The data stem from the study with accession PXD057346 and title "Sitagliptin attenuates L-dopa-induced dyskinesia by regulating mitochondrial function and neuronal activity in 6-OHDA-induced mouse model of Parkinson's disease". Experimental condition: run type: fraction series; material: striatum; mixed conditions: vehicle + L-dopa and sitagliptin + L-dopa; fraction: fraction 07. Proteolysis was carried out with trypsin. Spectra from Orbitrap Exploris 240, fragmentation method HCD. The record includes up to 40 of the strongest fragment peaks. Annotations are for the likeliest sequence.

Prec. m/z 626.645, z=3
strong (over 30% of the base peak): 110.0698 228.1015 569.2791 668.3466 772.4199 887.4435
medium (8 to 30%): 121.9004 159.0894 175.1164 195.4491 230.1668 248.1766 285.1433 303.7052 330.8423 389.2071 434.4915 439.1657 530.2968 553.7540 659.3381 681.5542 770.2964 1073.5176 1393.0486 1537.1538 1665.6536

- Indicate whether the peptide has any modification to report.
  Yes, it is modified: a TMT 6/10/11-plex tag on the N-terminus.

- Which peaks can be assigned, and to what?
  175.1164: y1 +R, 530.2968: y5, 659.3381: y6 +E, 772.4199: y7 +I, 887.4435: y8 +D, 1073.5176: y9 +W, 569.2791: b3 +[TMT6plex]-SHD, 285.1433: b3^2, 668.3466: b4 +V, 553.7540: b7^2 +HWD, 439.1657: HWD internal, 110.0698: imm. H, 159.0894: imm. W, 230.1668: tag ion

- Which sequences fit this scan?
  [TMT6plex]-SHDVHWDIEGAVQR
How sure: 99%

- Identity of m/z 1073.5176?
  m/z 1073.5176 is labelled y9, which refers to the last 9 residues (WDIEGAVQR), charge 1+.

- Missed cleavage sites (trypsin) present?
  Zero missed sites.

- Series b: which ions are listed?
  b3, b4 and b7.

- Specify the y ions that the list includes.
  y1, y5, y6, y7, y8 and y9.